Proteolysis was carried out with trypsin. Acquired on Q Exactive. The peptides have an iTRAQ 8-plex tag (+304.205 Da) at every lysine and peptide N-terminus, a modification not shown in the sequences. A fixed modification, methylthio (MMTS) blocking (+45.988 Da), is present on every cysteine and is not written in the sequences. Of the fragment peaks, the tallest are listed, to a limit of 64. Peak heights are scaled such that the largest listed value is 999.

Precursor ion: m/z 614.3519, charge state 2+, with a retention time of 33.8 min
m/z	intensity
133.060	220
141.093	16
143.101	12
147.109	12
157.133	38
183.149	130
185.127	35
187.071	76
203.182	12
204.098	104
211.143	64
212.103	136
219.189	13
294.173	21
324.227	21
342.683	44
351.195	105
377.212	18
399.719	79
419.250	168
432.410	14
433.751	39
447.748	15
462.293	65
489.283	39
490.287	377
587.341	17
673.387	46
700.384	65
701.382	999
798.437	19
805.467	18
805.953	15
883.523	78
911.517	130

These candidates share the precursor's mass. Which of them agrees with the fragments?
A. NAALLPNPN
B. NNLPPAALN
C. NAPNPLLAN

Pick C, NAPNPLLAN.

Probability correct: 0.99
Ions assigned: 133.06 y1, 157.13 internal-LA-CO, 183.15 internal-PL-CO, 185.13 internal-LA, 187.07 y2-NH3, 204.10 y2, 211.14 internal-PL, 212.10 internal-PN, 324.23 internal-PLL, 419.25 b1, 462.29 a2, 490.29 b2, 587.34 b3, 673.39 a4, 701.38 b4, 798.44 b5, 883.52 a6, 911.52 b6